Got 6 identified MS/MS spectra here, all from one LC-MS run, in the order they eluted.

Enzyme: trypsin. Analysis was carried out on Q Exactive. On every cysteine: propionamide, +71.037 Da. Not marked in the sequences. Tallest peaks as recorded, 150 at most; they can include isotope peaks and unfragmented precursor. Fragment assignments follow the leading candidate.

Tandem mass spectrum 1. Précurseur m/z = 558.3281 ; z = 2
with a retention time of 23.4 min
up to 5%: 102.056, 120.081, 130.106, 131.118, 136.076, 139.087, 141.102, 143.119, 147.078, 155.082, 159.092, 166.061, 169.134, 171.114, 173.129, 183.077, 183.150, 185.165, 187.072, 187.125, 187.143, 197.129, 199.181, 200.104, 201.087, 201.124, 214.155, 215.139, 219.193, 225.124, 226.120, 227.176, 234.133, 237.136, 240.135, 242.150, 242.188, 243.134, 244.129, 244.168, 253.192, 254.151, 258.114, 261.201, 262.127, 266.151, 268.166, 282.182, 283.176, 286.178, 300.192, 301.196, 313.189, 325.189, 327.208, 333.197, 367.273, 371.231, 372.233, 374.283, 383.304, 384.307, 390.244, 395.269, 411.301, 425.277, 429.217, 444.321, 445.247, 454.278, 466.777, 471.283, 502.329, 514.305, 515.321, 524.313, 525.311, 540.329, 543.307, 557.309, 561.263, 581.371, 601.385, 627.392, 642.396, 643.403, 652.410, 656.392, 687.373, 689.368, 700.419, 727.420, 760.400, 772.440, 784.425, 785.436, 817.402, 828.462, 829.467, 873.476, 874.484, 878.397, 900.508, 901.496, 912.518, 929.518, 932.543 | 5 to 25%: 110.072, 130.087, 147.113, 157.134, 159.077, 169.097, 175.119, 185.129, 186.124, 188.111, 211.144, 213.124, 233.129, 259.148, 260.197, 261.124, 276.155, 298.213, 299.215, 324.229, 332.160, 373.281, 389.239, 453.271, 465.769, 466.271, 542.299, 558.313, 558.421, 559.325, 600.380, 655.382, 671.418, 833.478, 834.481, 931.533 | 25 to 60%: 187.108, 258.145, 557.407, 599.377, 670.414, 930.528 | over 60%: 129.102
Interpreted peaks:
  147.113 y1
  276.155 y2
  389.239 y3
  502.329 y4
  599.377 y5
  300.192 y5²⁺
  670.414 y6
  833.478 y7
  930.528 y8
  465.769 y8²⁺
  186.124 b2
  283.176 b3
  727.420 b7
  129.102 y1-H2O
  130.087 y1-NH3
  258.145 y2-H2O
  371.231 y3-H2O
  581.371 y5-H2O
  652.410 y6-H2O
  912.518 y8-H2O
  169.097 b2-NH3
  266.151 b3-NH3
  429.217 b4-NH3
  282.182 int(APL)
  324.229 int(PLL)
  332.160 int(PYA)
  395.269 int(APLL)
  445.247 int(YAPL)
  453.271 int(PLLE)
  542.299 int(PYAPL)
  655.382 int(PYAPLL)
  102.056 imm(E)
  136.076 imm(Y)
  130.106 y1-H2O isotope
  187.125 b2 isotope
  259.148 y2-H2O isotope
  390.244 y3 isotope
  454.278 int(PLLE) isotope
  466.271 y8²⁺ isotope
  466.777 y8²⁺ 2nd isotope
  543.307 int(PYAPL) isotope
  600.380 y5 isotope
  601.385 y5 2nd isotope
  671.418 y6 isotope
  834.481 y7 isotope
  931.533 y8 isotope
  932.543 y8 2nd isotope
Best hit: GKPYAPLLEK, 0.99

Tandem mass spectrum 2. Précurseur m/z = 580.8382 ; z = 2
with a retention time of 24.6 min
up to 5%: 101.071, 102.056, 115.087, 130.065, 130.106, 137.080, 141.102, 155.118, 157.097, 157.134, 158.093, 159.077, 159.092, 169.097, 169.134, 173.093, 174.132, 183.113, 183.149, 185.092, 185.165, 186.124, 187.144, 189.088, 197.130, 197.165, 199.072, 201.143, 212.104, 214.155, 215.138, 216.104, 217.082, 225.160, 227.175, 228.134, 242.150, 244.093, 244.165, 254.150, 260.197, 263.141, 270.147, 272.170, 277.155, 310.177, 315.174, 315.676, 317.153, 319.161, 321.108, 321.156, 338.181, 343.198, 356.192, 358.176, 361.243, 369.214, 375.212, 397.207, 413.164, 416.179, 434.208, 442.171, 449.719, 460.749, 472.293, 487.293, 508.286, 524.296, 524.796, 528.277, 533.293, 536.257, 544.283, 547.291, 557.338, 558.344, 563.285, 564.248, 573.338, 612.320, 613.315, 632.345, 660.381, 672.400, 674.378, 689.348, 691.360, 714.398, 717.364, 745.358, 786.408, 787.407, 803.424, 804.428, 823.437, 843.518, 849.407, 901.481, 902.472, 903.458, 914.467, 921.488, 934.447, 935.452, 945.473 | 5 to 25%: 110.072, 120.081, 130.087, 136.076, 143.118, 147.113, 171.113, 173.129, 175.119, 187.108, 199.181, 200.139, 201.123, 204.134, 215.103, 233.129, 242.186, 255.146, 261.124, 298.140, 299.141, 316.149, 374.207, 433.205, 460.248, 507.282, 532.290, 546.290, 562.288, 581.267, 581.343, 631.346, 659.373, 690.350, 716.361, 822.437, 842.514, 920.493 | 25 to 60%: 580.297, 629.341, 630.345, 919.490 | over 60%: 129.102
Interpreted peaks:
  147.113 y1
  204.134 y2
  319.161 y3
  433.205 y4
  546.290 y5
  659.373 y6
  822.437 y7
  919.490 y8
  460.248 y8²⁺
  524.296 y9²⁺
  242.186 b2
  842.514 b7
  129.102 y1-H2O
  130.087 y1-NH3
  186.124 y2-H2O
  187.108 y2-NH3
  416.179 y4-NH3
  528.277 y5-H2O
  804.428 y7-H2O
  901.481 y8-H2O
  225.160 b2-NH3
  374.207 int(PYL)
  487.293 int(PYLL)
  716.361 int(PYLLND)
  136.076 imm(Y)
  130.106 y1-H2O isotope
  137.080 imm(Y) isotope
  375.212 int(PYL) isotope
  434.208 y4 isotope
  460.749 y8²⁺ isotope
  524.796 y9²⁺ isotope
  547.291 y5 isotope
  660.381 y6 isotope
  717.364 int(PYLLND) isotope
  823.437 y7 isotope
  843.518 b7 isotope
  920.493 y8 isotope
  921.488 y8 2nd isotope
Best hit: IKPYLLNDGK, 0.99

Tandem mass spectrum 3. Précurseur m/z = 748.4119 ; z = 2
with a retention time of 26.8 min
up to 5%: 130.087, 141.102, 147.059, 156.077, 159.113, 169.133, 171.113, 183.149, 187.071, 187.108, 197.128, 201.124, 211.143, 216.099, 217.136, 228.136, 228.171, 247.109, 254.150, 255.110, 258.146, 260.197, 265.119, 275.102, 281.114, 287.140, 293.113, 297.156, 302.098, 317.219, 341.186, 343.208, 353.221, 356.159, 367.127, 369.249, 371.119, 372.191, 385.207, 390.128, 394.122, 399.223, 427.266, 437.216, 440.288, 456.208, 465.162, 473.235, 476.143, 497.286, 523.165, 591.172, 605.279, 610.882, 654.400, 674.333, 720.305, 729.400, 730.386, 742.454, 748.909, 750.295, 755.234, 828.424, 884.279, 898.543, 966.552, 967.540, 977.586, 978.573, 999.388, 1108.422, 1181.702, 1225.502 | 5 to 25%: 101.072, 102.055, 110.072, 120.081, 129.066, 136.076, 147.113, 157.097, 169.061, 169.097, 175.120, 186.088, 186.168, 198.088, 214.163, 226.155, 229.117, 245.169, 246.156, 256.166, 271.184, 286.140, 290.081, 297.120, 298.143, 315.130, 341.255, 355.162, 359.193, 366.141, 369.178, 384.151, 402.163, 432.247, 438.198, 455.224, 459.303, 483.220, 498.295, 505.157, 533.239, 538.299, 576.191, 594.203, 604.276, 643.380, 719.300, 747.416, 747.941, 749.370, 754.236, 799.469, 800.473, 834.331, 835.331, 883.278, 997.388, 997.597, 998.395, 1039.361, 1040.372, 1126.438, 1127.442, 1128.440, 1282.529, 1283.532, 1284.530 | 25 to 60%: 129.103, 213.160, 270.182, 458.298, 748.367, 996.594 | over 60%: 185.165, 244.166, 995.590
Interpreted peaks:
  147.113 y1
  260.197 y2
  458.298 y4
  643.380 y6
  742.454 y7
  799.469 y8
  898.543 y9
  995.590 y10
  498.295 y10²⁺
  1181.702 y12
  187.071 b2
  315.130 b3
  402.163 b4
  129.103 y1-H2O
  130.087 y1-NH3
  440.288 y4-H2O
  977.586 y10-H2O
  978.573 y10-NH3
  169.061 b2-H2O
  297.120 b3-H2O
  384.151 b4-H2O
  483.220 b5-H2O
  102.055 a1
  254.150 int(PVG)
  256.166 int(VGV)
  353.221 int(VPVG)
  372.191 int(GQSV)
  538.299 int(PVGVGQ)
  101.072 imm(Q)
  459.303 y4 isotope
  800.473 y8 isotope
  996.594 y10 isotope
  997.597 y10 2nd isotope
Best hit: EGQSVPVGVGQPTLK, 0.99

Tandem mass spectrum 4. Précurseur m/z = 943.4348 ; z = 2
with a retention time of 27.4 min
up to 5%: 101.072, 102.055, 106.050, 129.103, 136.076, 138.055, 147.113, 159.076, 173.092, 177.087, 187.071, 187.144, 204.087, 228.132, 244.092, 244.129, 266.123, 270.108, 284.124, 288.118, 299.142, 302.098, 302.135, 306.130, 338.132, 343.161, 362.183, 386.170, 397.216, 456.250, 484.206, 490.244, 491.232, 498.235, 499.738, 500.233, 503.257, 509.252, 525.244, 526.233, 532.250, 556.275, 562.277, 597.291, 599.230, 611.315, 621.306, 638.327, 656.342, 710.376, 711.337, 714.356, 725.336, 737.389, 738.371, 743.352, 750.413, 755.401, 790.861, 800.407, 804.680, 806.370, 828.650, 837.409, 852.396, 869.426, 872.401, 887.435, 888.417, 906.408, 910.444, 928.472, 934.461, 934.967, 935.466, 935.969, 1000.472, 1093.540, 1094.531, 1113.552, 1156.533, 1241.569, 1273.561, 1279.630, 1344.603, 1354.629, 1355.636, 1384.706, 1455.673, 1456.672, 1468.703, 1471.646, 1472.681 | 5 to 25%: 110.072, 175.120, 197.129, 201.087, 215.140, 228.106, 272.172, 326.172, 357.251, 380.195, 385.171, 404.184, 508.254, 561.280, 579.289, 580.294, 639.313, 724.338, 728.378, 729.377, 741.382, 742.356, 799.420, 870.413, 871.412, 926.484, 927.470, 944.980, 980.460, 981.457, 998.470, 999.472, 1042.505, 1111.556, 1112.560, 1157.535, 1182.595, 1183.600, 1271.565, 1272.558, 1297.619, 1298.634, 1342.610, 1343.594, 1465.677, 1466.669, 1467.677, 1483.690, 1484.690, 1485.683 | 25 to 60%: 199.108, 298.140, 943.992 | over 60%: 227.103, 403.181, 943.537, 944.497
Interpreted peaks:
  175.120 y1
  272.172 y2
  532.250 y4
  728.378 y6
  799.420 y7
  927.470 y8
  1042.505 y9
  1156.533 y10
  1271.565 y11
  1342.610 y12
  1471.646 y13
  215.140 b2
  1354.629 b13
  710.376 y6-H2O
  910.444 y8-NH3
  197.129 b2-H2O
  326.172 b3-H2O
  397.216 b4-H2O
  597.291 b6-H2O
  1465.677 b14-H2O
  187.144 a2
  101.072 imm(Q)
  102.055 imm(E)
  729.377 y6 isotope
  928.472 y8 isotope
  1272.558 y11 isotope
  1273.561 y11 2nd isotope
  1355.636 b13 isotope
  1466.669 b14-H2O isotope
  1467.677 b14-H2O 2nd isotope
Best hit: LTEAEADNDQAPVEMPR, 0.99

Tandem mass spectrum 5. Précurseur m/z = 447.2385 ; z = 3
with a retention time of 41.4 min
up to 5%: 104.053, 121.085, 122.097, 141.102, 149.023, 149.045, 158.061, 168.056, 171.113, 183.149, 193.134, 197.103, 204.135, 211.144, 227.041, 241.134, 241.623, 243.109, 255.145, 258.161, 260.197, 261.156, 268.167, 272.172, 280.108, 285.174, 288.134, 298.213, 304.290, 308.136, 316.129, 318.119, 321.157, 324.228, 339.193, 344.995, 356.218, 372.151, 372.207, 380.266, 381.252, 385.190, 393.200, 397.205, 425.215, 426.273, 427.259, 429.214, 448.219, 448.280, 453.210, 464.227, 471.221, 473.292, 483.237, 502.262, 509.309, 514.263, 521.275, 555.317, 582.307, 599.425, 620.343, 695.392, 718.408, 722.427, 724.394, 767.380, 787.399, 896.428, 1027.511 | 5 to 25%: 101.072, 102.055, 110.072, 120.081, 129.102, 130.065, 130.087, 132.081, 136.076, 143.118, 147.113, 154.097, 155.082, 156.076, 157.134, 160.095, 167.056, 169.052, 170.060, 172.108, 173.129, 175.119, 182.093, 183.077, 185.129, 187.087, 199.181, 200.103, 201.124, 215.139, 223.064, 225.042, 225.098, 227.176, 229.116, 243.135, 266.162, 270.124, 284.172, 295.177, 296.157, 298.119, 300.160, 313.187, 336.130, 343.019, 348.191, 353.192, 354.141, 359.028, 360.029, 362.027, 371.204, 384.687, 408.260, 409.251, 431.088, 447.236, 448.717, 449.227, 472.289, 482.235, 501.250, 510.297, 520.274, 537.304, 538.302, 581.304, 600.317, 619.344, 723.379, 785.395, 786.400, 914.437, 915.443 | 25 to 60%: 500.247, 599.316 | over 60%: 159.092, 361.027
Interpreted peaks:
  147.113 y1
  284.172 y2
  371.204 y3
  500.247 y4
  599.316 y5
  300.160 y5²⁺
  785.395 y6
  393.200 y6²⁺
  914.437 y7
  514.263 y8²⁺
  200.103 b2
  313.187 b3
  426.273 b4
  555.317 b5
  129.102 y1-H2O
  130.087 y1-NH3
  266.162 y2-H2O
  353.192 y3-H2O
  482.235 y4-H2O
  241.623 y4-H2O²⁺
  581.304 y5-H2O
  767.380 y6-H2O
  384.687 y6-NH3²⁺
  896.428 y7-H2O
  182.093 b2-H2O
  183.077 b2-NH3
  295.177 b3-H2O
  296.157 b3-NH3
  408.260 b4-H2O
  537.304 b5-H2O
  723.379 b6-H2O
  101.072 a1
  172.108 a2
  447.236 precursor³⁺
  157.134 int(AL-CO)
  185.129 int(AL)
  197.103 int(SH-CO)
  199.181 int(LL-CO)
  201.124 int(VE-CO)
  215.139 int(LE-CO)
  225.098 int(SH)
  227.176 int(LL)
  229.116 int(VE)
  243.135 int(LE)
  288.134 int(EW-CO)
  298.119 int(EW-H2O)
  298.213 int(ALL)
  316.129 int(EW)
  336.130 int(ESH-H2O)
  354.141 int(ESH)
  356.218 int(LLE)
  427.259 int(ALLE)
  429.214 int(LEW)
  453.210 int(VESH)
  102.055 imm(E)
  110.072 imm(H)
  159.092 imm(W)
  160.095 imm(W) isotope
  285.174 y2 isotope
  372.207 y3 isotope
  385.190 y6-NH3²⁺ isotope
  483.237 y4-H2O isotope
  501.250 y4 isotope
  538.302 b5-H2O isotope
  582.307 y5-H2O isotope
  600.317 y5 isotope
  786.400 y6 isotope
  787.399 y6 2nd isotope
  915.443 y7 isotope
Best hit: QALLEWVESHK, 0.99

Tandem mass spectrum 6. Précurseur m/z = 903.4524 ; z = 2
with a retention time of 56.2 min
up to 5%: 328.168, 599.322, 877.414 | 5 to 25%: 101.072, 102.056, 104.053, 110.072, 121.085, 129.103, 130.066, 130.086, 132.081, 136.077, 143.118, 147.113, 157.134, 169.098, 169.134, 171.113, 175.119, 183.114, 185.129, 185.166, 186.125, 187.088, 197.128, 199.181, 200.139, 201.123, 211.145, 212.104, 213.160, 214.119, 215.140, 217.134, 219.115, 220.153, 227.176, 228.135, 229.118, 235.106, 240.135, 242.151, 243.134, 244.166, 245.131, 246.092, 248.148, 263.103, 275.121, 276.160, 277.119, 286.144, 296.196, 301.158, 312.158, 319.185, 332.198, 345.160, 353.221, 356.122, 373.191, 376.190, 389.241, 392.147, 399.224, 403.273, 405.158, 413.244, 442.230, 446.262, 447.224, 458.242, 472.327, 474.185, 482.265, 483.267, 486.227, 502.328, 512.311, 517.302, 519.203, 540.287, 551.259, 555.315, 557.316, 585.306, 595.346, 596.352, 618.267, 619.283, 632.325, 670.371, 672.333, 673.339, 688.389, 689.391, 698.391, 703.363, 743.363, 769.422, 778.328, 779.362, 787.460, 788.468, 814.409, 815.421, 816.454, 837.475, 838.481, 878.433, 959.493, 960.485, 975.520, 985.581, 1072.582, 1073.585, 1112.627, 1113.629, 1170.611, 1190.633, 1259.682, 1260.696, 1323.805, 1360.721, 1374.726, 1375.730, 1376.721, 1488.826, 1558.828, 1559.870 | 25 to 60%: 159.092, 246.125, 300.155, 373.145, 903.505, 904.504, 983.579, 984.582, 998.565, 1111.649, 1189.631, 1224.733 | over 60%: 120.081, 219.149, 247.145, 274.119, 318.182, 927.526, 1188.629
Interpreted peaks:
  147.113 y1
  446.262 y4
  517.302 y5
  632.325 y6
  703.363 y7
  816.454 y8
  1188.629 y11
  274.119 b2
  405.158 b3
  519.203 b4
  618.267 b5
  129.103 y1-H2O
  130.086 y1-NH3
  1170.611 y11-H2O
  246.125 a2
  101.072 imm(Q)
  104.053 imm(M)
  120.081 imm(F)
  159.092 imm(W)
  121.085 imm(F) isotope
  275.121 b2 isotope
  1189.631 y11 isotope
  1190.633 y11 2nd isotope
Best hit: SWMNVPFQLADAALDK, 0.99